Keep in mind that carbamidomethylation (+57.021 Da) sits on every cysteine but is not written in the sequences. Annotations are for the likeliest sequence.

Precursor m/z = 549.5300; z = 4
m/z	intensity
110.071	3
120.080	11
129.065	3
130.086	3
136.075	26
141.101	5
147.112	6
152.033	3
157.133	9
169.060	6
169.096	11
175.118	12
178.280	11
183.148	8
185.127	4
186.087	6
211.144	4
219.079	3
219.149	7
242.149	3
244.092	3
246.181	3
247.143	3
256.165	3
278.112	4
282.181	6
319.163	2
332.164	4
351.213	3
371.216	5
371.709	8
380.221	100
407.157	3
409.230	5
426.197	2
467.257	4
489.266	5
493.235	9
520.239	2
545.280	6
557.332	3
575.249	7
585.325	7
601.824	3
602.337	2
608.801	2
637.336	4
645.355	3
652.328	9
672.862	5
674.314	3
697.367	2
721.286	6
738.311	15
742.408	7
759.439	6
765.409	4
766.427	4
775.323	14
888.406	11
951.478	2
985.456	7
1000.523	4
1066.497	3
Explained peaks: 175.118 [y1]; 409.230 [y3]; 759.439 [y6]; 380.221 [y6^2]; 545.280 [y9^2]; 601.824 [y10^2]; 637.336 [y11^2]; 672.862 [y12^2]; 219.079 [b2]; 332.164 [b3]; 575.249 [b5]; 738.311 [b6]; 645.355 [y5-17]; 742.408 [y6-17]; 371.709 [y6-17^2]; 674.314 [b6-64]; 721.286 [b6-17]; 157.133 [internal-AL-28]; 185.127 [internal-AL]; 242.149 [internal-LQ]; 244.092 [internal-EN]; 256.165 [internal-LAA]; 278.112 [internal-NY]; 351.213 [internal-PPR]; 407.157 [internal-ENY]; 520.239 [internal-LENY]; 585.325 [internal-PPRPH]; 110.071 [imm. H]; 136.075 [imm. Y]
Sequences that fit:
#1 M(ox)ALENYLAALQSDPPRPHR [firm]
Modifications: oxidation on M1
Explained intensity: 58%
Taxon: Homo sapiens

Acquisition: Sample origin: Homo sapiens. Experimental condition: material: conditioned medium; strain: leader subpopulation. Proteins were subjected to digestion with trypsin. Mass spectrometer Thermo Orbitrap Fusion Lumos Tribrid, fragmentation HCD.